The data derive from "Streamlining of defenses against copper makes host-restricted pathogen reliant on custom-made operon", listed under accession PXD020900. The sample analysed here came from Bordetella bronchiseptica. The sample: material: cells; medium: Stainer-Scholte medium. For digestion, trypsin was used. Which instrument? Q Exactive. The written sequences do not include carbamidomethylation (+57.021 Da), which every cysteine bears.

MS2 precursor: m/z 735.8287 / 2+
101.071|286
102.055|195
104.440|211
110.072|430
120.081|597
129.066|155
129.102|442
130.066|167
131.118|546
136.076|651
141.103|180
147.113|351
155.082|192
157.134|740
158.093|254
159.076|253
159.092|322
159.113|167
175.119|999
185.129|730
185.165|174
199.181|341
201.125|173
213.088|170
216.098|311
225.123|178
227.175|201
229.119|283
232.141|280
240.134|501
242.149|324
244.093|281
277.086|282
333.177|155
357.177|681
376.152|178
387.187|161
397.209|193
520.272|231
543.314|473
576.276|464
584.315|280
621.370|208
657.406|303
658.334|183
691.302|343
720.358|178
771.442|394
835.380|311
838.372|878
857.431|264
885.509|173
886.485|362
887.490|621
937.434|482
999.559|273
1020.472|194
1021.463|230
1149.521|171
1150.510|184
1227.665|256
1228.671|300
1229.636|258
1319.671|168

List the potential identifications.
- ASVEM[Oxidation]VFDNTEGR - 0.99

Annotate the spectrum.
175.12 [y1] | 232.14 [y2] | 576.28 [y5] | 691.30 [y6] | 838.37 [y7] | 937.43 [y8] | 159.08 [b2] | 387.19 [b4] | 158.09 [y1-NH3] | 1020.47 [y9-CH4SO] | 1149.52 [y10-CH4SO] | 240.13 [b3-H2O] | 376.15 [int. VEM[Oxidation]] | 102.06 [E immonium] | 120.08 [F immonium]
Apparently also in the isolation window: LQDLLDNPGSLKR/2 at m/z 734.91, with 242.15 [b2] | 357.18 [b3] | 657.41 [y6] | 999.56 [y9] | 1227.67 [y11]